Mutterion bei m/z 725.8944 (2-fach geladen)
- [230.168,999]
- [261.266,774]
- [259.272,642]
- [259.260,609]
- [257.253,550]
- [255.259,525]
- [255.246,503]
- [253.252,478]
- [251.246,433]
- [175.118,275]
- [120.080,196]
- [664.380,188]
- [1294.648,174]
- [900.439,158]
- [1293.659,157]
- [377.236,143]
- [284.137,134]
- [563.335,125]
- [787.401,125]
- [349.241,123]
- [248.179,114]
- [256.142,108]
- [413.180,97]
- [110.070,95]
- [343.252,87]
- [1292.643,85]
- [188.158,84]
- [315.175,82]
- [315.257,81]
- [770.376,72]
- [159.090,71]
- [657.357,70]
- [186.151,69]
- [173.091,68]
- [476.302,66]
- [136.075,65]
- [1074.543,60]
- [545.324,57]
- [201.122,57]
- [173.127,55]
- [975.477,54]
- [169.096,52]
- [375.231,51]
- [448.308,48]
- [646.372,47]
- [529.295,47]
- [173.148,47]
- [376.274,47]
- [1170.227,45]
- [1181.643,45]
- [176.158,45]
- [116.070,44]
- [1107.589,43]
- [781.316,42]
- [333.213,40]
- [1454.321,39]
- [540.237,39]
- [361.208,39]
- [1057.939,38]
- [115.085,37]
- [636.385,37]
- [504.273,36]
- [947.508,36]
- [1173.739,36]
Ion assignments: 120.080 [imm F] | 159.090 [imm W] | 175.118 [y1] | 230.168 [cleaved tag] | 349.241 [a1] | 375.231 [y3] | 377.236 [b1] | 448.308 [a2] | 476.302 [b2] | 504.273 [y4] | 545.324 [b3-H2O] | 563.335 [b3] | 636.385 [a4] | 646.372 [b4-H2O] | 664.380 [b4] | 770.376 [y6-NH3] | 787.401 [y6] | 947.508 [b6] | 975.477 [y8] | 1074.543 [y9]
ID: (+229.16)-FVSTPWESLR - very high, 99%
Mods: a TMT 6/10/11-plex tag on the N-terminus; Calculated monoisotopic mass: 1449.7819 Da; Backbone bonds with an ion: 7 of 9; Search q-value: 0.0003; Protein: Beta-glucosidase (MGAL_10B059982, A0A8B6CSC5); Protein positions: 272-281; Protein's organism: Mytilus galloprovincialis

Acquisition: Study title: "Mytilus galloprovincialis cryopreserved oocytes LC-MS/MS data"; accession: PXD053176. Organism of origin: Mytilus galloprovincialis. Sample details: material: oocytes; multiplexed conditions: seawater control, DMSO 1.5 M, ethylene glycol 1.5 M, each cryoprotectant with flash freezing or monitored slow freezing; fraction: 7. The peptides come from proteins digested with trypsin. Data were collected on LTQ Orbitrap Elite.